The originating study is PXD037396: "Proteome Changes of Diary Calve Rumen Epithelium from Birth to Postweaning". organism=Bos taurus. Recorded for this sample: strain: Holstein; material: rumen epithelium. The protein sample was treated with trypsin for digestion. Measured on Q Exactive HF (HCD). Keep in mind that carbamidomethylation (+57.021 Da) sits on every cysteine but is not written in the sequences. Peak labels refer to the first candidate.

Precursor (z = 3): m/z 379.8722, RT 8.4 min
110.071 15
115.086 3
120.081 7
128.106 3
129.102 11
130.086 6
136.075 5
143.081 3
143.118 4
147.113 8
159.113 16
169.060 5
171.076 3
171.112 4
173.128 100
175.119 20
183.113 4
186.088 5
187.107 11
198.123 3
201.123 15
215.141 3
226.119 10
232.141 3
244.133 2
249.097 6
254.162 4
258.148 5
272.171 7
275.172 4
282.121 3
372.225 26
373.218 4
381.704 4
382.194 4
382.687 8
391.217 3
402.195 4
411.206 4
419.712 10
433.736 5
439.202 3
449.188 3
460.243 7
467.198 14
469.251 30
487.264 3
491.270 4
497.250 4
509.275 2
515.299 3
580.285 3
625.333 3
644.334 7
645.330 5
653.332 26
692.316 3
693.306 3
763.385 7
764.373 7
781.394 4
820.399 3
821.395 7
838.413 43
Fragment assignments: y1 at 147.113; y2 at 275.172; y3 at 372.225; y4 at 509.275; y6 at 653.332; y7 at 781.394; y8 at 838.413; y8^2 at 419.712; b2 at 187.107; y1-H2O at 129.102; y1-NH3 at 130.086; y2-NH3 at 258.148; y4-H2O at 491.270; y7-H2O at 763.385; y7-NH3 at 764.373; y7-H2O^2 at 382.194; y7-NH3^2 at 382.687; y8-H2O at 820.399; y8-NH3 at 821.395; y8-NH3^2 at 411.206; a2 at 159.113; int. GSH at 282.121; imm H at 110.071
Interpretation: VSIGQGSHPQK - very strong
Formula: C48H80N16O16
Precursor mass error: +0.8 ppm
Matched intensity: 42%
Backbone bonds with an ion: 8 of 10
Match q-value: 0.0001
Taxon: Bos taurus